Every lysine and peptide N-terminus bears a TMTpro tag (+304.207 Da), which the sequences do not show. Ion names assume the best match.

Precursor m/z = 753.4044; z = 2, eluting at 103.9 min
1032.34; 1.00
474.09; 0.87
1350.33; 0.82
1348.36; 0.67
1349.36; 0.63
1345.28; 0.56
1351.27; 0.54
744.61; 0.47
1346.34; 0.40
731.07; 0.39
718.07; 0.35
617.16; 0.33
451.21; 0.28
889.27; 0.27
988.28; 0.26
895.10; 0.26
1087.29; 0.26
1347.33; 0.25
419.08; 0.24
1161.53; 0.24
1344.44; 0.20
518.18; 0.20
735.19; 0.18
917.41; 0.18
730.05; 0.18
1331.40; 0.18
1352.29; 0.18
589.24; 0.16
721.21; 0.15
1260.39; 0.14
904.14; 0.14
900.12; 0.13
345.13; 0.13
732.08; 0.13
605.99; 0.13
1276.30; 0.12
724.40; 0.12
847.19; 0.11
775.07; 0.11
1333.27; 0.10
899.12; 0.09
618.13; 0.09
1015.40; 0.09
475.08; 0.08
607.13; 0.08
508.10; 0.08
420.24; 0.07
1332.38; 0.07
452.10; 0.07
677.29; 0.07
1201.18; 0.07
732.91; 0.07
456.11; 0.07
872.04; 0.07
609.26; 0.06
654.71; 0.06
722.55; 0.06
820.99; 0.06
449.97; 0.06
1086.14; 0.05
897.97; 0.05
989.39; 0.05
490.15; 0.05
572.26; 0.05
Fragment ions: y_3+ 345.13, y_4+ 474.09, y_6+ 775.07, y_7+ 889.27, y_8+ 988.28, y_9+ 1087.29, b_1+ 419.08, b_2+ 518.18, b_3+ 617.16, b_5+ 917.41, b_6+ 1032.34, b_7+ 1161.53, b_8+ 1260.39, b_9+ 1331.40, y_4-H2O+ 456.11, b_6-NH3+ 1015.40, a_2+ 490.15, a_3+ 589.24, precursor-H2O++ 744.61, b_1+ M+1 420.24, y_4+ M+1 475.08, b_3+ M+1 618.13, y_8+ M+1 989.39, b_9+ M+1 1332.38
Hits:
* NVVNWDEVAR (confidence 99%)
Modifications: only the fixed ones | Chemical formula: C60[13C]7H105N17[15N]2O20 | Share of listed intensity explained: 41% | Bond coverage: 9 of 9 | Order not fixed by the main ion series: none

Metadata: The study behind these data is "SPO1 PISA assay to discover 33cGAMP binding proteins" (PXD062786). The sample analysed here came from Bacillus phage SPO1. Conditions of this sample: material: phage-infected cell lysate; extract: soluble protein after heat treatment (PISA); multiplexed conditions: buffer control, 3′3′-cGAMP 200 µM, 3′3′-cGG 200 µM; heat gradient 48–58 °C. Enzyme: trypsin. Spectra were acquired by CID fragmentation; the instrument was Orbitrap Eclipse. Low-resolution MS/MS; allow 0.5 m/z on fragment masses.